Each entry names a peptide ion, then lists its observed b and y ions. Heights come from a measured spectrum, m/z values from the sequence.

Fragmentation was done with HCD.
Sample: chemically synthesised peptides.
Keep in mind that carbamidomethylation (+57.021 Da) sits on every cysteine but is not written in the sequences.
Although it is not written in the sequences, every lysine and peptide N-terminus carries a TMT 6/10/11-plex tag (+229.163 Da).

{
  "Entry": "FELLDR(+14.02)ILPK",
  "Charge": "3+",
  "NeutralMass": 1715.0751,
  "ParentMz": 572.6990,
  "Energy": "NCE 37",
  "masses": [237.168, 293.710, 350.252, 376.276, 377.239, 435.310, 473.328, 492.824, 506.281, 509.300, 549.366, 565.842, 586.413, 605.908, 619.365, 622.384, 670.429, 699.497, 732.449, 847.476, 1243.761],
  "heights": [150, 20, 10, 170, 80, 719, 999, 10, 170, 190, 30, 50, 230, 130, 180, 80, 90, 90, 110, 260, 20],
  "assignment": ["y2++", "y3++", "y4++", "y1", "b1", "y5++", "y2", "y6++", "b2", "b6++", "y7++", "b7++", "y3", "y8++", "b3", "b8++", "y9++", "y4", "b4", "b5", "b8"]
}

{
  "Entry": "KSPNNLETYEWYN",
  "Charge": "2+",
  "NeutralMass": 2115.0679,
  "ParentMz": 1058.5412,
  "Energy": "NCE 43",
  "masses": [133.061, 296.124, 556.845, 587.428, 621.366, 671.890, 674.460, 753.422, 817.943, 885.556, 999.599, 1112.683, 1241.725, 1342.773],
  "heights": [77, 103, 525, 436, 999, 346, 231, 38, 51, 77, 243, 51, 90, 26],
  "assignment": ["y1", "y2", "b6++", "b1", "b7++", "b8++", "b2", "b9++", "b10++", "b4", "b5", "b6", "b7", "b8"]
}

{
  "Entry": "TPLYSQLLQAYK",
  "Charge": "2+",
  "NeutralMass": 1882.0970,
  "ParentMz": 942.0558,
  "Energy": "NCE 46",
  "masses": [331.218, 376.276, 428.271, 539.339, 541.355, 610.376, 704.418, 738.435, 791.450, 851.519, 919.509, 964.603, 1032.593, 1145.677],
  "heights": [999, 669, 40, 370, 480, 300, 290, 170, 220, 120, 260, 40, 90, 30],
  "assignment": ["b1", "y1", "b2", "y2", "b3", "y3", "b4", "y4", "b5", "y5", "b6", "y6", "b7", "b8"]
}

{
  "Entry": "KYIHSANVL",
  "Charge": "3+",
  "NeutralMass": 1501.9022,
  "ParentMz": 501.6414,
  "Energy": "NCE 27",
  "masses": [132.102, 231.170, 345.213, 375.749, 416.250, 432.291, 500.821, 544.337, 579.855, 636.877, 686.411],
  "heights": [128, 179, 26, 26, 179, 154, 359, 205, 307, 999, 128],
  "assignment": ["y1", "y2", "y3", "b2++", "y4", "b3++", "b4++", "b5++", "b6++", "b7++", "b8++"]
}

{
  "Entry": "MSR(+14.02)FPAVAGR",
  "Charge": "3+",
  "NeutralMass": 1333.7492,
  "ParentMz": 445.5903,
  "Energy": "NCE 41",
  "masses": [175.119, 232.140, 285.672, 303.178, 309.683, 361.211, 383.218, 402.246, 431.744, 444.264, 448.243, 467.263, 473.283, 487.780, 516.797, 570.336, 580.826, 717.404, 933.518],
  "heights": [500, 100, 120, 290, 230, 330, 90, 380, 40, 10, 250, 290, 589, 70, 110, 999, 40, 240, 40],
  "assignment": ["y1", "y2", "y6++", "y3", "b3++", "b1", "b4++", "y4", "b5++", "y8++", "b2", "b6++", "y5", "y9++", "b7++", "y6", "b9++", "y7", "b6"]
}

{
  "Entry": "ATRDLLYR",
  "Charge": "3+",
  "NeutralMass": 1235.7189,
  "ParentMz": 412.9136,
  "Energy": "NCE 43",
  "masses": [175.119, 279.682, 301.207, 337.195, 338.182, 393.737, 402.255, 418.243, 450.279, 451.266, 468.767, 564.350, 673.383, 679.377, 786.467],
  "heights": [889, 110, 669, 999, 420, 180, 220, 20, 80, 400, 30, 350, 20, 190, 20],
  "assignment": ["y1", "b3++", "b1", "b4++", "y2", "b5++", "b2", "y6++", "b6++", "y3", "y7++", "y4", "b4", "y5", "b5"]
}

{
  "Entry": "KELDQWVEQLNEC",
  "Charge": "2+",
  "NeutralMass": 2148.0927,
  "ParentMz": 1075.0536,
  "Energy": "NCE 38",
  "masses": [179.048, 308.091, 422.134, 535.218, 587.428, 629.863, 679.398, 716.471, 743.919, 807.948, 829.555, 864.490, 921.512, 944.582, 1072.640, 1258.720, 1357.788, 1486.831, 1614.889],
  "heights": [271, 74, 74, 12, 185, 999, 617, 173, 715, 296, 74, 25, 12, 518, 321, 173, 86, 74, 12],
  "assignment": ["y1", "y2", "y3", "y4", "b1", "b6++", "b7++", "b2", "b8++", "b9++", "b3", "b10++", "b11++", "b4", "b5", "b6", "b7", "b8", "b9"]
}

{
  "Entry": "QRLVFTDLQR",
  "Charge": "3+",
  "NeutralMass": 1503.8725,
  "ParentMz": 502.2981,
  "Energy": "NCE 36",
  "masses": [120.081, 175.119, 257.669, 303.178, 314.211, 358.229, 363.745, 416.262, 437.279, 487.803, 531.289, 545.316, 574.333, 601.858, 632.336, 665.888, 726.482, 779.405, 878.473, 991.557, 1089.625, 1202.709],
  "heights": [140, 300, 150, 30, 30, 70, 40, 390, 50, 40, 100, 999, 90, 130, 190, 140, 10, 220, 80, 60, 60, 10],
  "assignment": ["immonium F", "y1", "b2++", "y2", "b3++", "b1", "b4++", "y3", "b5++", "b6++", "y4", "b7++", "y9++", "b8++", "y5", "b9++", "b4", "y6", "y7", "y8", "b7", "b8"]
}

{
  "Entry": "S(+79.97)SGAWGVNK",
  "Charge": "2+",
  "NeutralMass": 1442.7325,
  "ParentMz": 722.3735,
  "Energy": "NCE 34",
  "masses": [376.276, 397.169, 484.201, 490.319, 541.222, 589.387, 612.259, 646.409, 798.339, 832.488, 855.360, 903.525, 954.428, 960.546, 1047.578],
  "heights": [809, 480, 50, 859, 120, 240, 340, 999, 140, 599, 70, 200, 90, 260, 350],
  "assignment": ["y1", "b1", "b2", "y2", "b3", "y3", "b4", "y4", "b5", "y5", "b6", "y6", "b7", "y7", "y8"]
}

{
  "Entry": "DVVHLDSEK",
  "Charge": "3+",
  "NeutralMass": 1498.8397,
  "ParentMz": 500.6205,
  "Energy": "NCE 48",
  "masses": [340.700, 345.197, 376.276, 444.266, 454.756, 505.318, 543.334, 592.350, 680.393, 707.377, 820.461],
  "heights": [40, 769, 180, 999, 10, 50, 689, 150, 30, 100, 20],
  "assignment": ["b4++", "b1", "y1", "b2", "b6++", "y2", "b3", "y3", "b4", "y4", "y5"]
}

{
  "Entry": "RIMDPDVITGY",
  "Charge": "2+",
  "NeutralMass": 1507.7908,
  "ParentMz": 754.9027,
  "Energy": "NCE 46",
  "masses": [182.081, 239.103, 340.150, 386.271, 421.741, 479.255, 499.355, 528.789, 630.396, 745.423, 842.476, 957.503, 1056.571],
  "heights": [252, 121, 11, 165, 66, 812, 33, 33, 121, 999, 11, 625, 33],
  "assignment": ["y1", "y2", "y3", "b1", "b5++", "b6++", "b2", "b7++", "b3", "b4", "b5", "b6", "b7"]
}

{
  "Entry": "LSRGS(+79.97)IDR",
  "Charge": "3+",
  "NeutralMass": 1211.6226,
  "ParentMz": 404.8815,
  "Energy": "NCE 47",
  "masses": [175.119, 202.119, 290.146, 293.697, 322.208, 343.254, 403.230, 430.286, 643.409],
  "heights": [999, 60, 200, 160, 50, 320, 80, 140, 30],
  "assignment": ["y1", "y3++", "y2", "b3++", "b4++", "b1", "y3", "b2", "b4"]
}

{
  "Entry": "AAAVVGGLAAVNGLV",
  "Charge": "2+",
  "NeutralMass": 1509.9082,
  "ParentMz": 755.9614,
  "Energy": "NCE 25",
  "masses": [288.192, 402.235, 443.282, 501.303, 542.350, 698.440, 868.545, 939.582, 1010.620, 1109.688, 1280.752],
  "heights": [83, 167, 83, 167, 333, 167, 583, 832, 999, 832, 83],
  "assignment": ["y3", "y4", "b3", "y5", "b4", "b6", "b8", "b9", "b10", "b11", "b13"]
}

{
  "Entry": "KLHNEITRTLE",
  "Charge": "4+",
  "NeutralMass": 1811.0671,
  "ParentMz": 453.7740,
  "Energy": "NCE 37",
  "masses": [148.060, 261.145, 279.862, 294.218, 317.876, 350.760, 360.890, 419.289, 476.311, 484.301, 517.984, 518.293, 540.832, 587.428, 597.374, 619.341, 647.898, 700.512, 732.425, 861.468, 975.511],
  "heights": [150, 20, 140, 340, 380, 759, 160, 999, 350, 70, 30, 90, 250, 60, 30, 629, 20, 40, 320, 100, 40],
  "assignment": ["y1", "y2", "b3+++", "b1++", "b4+++", "b2++", "b5+++", "b3++", "b4++", "b8+++", "b9+++", "y4", "b5++", "b1", "b6++", "y5", "b7++", "b2", "y6", "y7", "y8"]
}